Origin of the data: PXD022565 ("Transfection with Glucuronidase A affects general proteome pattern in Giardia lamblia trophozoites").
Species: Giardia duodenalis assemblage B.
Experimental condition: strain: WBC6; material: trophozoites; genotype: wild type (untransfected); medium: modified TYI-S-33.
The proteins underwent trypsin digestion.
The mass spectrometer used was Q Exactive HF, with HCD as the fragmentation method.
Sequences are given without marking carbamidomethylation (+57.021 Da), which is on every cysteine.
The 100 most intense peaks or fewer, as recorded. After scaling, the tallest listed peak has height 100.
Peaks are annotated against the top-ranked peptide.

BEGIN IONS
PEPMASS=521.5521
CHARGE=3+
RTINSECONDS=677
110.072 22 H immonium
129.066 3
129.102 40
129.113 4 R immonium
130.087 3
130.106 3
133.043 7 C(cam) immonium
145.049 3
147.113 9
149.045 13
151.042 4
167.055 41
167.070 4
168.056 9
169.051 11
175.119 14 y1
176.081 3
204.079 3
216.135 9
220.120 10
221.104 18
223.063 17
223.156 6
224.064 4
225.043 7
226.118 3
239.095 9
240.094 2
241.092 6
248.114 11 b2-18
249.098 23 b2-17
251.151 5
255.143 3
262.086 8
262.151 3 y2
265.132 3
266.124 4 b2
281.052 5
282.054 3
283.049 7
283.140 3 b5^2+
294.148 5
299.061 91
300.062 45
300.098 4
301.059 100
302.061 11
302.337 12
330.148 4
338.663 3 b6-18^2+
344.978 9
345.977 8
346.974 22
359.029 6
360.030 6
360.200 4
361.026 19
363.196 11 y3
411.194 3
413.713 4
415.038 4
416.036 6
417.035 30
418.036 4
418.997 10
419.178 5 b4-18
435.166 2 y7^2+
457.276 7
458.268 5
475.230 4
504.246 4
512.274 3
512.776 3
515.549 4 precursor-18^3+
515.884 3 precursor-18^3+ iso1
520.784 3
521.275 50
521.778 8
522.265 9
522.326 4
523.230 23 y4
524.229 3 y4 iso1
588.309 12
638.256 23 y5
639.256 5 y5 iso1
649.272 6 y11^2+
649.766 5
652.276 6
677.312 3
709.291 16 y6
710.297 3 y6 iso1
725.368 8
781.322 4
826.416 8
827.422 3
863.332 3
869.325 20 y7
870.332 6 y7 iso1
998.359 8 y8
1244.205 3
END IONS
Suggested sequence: QHGNKECADCTSR
Certainty: firm, 99%
PTMs: only the fixed ones; Chemical formula: C58H95N23O24S2; Theoretical neutral mass: 1561.6362 Da; Precursor error: -1.1 ppm; Bonds covered: 9 of 12; Neutral mass: 1561.634 Da; Residues whose order the peaks leave open: Q1-H2, G3-K5